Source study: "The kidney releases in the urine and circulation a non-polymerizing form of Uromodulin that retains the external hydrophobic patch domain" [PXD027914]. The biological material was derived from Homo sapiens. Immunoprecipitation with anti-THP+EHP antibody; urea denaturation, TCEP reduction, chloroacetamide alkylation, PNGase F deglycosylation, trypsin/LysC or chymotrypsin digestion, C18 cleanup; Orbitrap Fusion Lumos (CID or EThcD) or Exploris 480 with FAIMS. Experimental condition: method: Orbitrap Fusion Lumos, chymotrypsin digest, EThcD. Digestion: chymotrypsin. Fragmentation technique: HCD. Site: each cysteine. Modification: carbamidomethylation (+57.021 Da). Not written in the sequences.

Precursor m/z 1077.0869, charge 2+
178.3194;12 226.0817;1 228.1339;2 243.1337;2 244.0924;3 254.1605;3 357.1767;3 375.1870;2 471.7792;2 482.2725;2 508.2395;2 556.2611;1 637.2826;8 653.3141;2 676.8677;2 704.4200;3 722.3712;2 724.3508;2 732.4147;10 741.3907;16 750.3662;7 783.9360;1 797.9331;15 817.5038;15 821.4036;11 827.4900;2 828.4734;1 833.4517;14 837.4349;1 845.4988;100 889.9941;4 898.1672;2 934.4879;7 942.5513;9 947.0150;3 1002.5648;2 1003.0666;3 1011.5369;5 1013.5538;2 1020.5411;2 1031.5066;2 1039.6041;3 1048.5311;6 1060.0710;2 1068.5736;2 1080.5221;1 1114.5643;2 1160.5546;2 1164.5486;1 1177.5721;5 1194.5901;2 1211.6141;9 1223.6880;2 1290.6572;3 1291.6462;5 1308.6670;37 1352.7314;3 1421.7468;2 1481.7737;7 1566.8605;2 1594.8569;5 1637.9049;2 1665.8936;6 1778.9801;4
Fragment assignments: 375.1870 [y3+]; 1114.5643 [y10+]; 1211.6141 [y11+]; 1308.6670 [y12+]; 1421.7468 [y13+]; 254.1605 [b2+]; 482.2725 [b4+]; 732.4147 [b6+]; 845.4988 [b7+]; 942.5513 [b8+]; 1039.6041 [b9+]; 1223.6880 [b11+]; 1352.7314 [b12+]; 676.8677 [b12++]; 1481.7737 [b13+]; 741.3907 [b13++]; 1594.8569 [b14+]; 797.9331 [b14++]; 1665.8936 [b15+]; 833.4517 [b15++]; 1778.9801 [b16+]; 889.9941 [b16++]; 947.0150 [b17++]; 1011.5369 [b18++]; 243.1337 [y2-H2O+]; 357.1767 [y3-H2O+]; 1194.5901 [y11-NH3+]; 1290.6572 [y12-H2O+]; 1291.6462 [y12-NH3+]; 827.4900 [b7-H2O+]; 828.4734 [b7-NH3+]; 704.4200 [a6+]; 817.5038 [a7+]; 1566.8605 [a14+]; 1637.9049 [a15+]; 1068.5736 [precursor-NH3++]; 226.0817 [int NE-H2O]; 228.1339 [int LN]; 244.0924 [int NE]; 508.2395 [int PPPSE]; 556.2611 [int PSEEL]; 637.2826 [int PPPSEE]; 653.3141 [int PPSEEL]
Call: RPEVHLLPPPSEELALNEL, 99%
PTMs: none
Chemical formula: C97H157N25O30
Calculated mass: 2152.1528 Da
Bonds covered: 14 of 18
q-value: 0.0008